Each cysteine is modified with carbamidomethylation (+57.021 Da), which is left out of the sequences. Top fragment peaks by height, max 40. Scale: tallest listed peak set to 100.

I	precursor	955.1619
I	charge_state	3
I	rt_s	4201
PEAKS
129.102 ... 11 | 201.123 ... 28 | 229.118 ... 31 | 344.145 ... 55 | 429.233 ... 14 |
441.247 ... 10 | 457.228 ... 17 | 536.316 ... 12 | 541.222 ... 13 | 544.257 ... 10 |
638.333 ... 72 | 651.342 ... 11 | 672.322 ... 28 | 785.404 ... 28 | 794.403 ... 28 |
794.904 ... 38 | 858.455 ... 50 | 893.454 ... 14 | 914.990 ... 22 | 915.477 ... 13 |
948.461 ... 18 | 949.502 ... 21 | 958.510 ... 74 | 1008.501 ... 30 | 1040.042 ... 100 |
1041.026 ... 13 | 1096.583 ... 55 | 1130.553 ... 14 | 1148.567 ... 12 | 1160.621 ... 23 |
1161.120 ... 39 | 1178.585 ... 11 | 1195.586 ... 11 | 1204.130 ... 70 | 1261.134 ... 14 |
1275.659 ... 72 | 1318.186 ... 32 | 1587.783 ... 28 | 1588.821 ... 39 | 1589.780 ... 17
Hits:
1) VEDLSQLYSIKPSQPGIDEIDTLFR (confident)
Molecular formula: C128H203N31O43; Calculated monoisotopic mass: 2862.4651 Da; Share of listed intensity explained: 87%; Cleavages seen: 14 of 24; From protein: Pre-mRNA-splicing factor sap61 (sap61, O59706); Protein positions: 104-128; Measured neutral mass: 2862.464 Da
Ions assigned: y4 = 536.316, y5 = 651.342, y8 = 1008.501, y11 = 1275.659, y11 2+ = 638.333, y14 = 1587.783, y14 2+ = 794.403, y15 2+ = 858.455, y16 2+ = 914.990, y17 2+ = 958.510, y18 2+ = 1040.042, y19 2+ = 1096.583, y20 2+ = 1160.621, y21 2+ = 1204.130, y23 2+ = 1318.186, b2 = 229.118, b3 = 344.145, b4 = 457.228, b5 = 544.257, b6 = 672.322, b7 = 785.404, b8 = 948.461, b10 = 1148.567, b14 = 1588.821, b14 2+ = 794.904, a2 = 201.123, a4 = 429.233, internal KPSQ = 441.247, y20 2+ isotope = 1161.120

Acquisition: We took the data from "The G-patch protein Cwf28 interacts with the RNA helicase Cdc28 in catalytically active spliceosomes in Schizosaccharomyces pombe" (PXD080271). The biological material was derived from Schizosaccharomyces pombe. The study asks which proteins associate with the essential fission yeast G-patch protein Cwf28, to place it within the spliceosome. Native Cwf28-containing complexes were isolated by tandem affinity purification from a TAP-tagged strain and identified by LC-MS/MS. Two biological replicates were each measured in technical duplicate, with no control pulldown. Conditions of this sample: strain: h- cwf28-TAP::KanMX4; genotype: Cwf28 C-terminally TAP-tagged; material: tandem affinity purification eluate from cells; treatment: bait: Cwf28-TAP; medium: YE + 5S, 32 °C; extract: tandem affinity purification, tryptic digest. Proteolytic enzyme: trypsin. The instrument was LTQ Orbitrap Elite, and the fragmentation method was HCD.